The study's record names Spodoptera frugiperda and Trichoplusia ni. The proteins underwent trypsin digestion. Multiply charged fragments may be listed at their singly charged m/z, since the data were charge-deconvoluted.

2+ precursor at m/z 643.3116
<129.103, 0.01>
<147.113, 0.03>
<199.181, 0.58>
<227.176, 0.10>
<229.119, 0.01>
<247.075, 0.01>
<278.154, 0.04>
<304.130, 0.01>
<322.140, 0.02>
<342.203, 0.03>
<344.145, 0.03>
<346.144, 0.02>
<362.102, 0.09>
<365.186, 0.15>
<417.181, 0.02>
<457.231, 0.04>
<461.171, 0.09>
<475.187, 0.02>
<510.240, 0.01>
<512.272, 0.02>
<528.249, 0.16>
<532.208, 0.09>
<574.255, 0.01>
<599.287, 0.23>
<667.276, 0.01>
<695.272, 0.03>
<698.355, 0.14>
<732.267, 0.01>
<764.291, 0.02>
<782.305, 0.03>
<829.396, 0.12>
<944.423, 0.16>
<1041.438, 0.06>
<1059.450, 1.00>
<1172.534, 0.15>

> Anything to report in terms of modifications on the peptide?
Negative.

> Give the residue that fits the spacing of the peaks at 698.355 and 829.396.
Taking the difference yields 131.041, in agreement with methionine (M), residue mass 131.040.

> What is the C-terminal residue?
Lysine (K)

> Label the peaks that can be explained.
y1	147.113
y2	278.154
y3	365.186
y4	528.249
y5	599.287
y6	698.355
y7	829.396
y8	944.423
y9	1059.450
y10	1172.534
b2	227.176
b3	342.203
b4	457.231
y1-H2O	129.103
y4-H2O	510.240
y9-H2O	1041.438
a2	199.181
internal ID	229.119
internal DM	247.075
internal AYS-H2O	304.130
internal AYS	322.140
internal IDD	344.145
internal DMV	346.144
internal DDM	362.102
internal DMVA	417.181
internal DDMV	461.171
internal IDDM	475.187

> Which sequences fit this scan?
LIDDMVAYSMK
Estimated confidence: high, 99%

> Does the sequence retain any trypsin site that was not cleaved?
Missed cleavages: none.

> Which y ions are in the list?
y1, y2, y3, y4, y5, y6, y7, y8, y9 and y10.

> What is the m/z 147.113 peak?
The ion y1 gives the peak at m/z 147.113; it corresponds to the last residue (K), charge 1+.

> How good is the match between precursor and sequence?
The theoretical m/z is 643.3120, which gives an error of -0.6 ppm.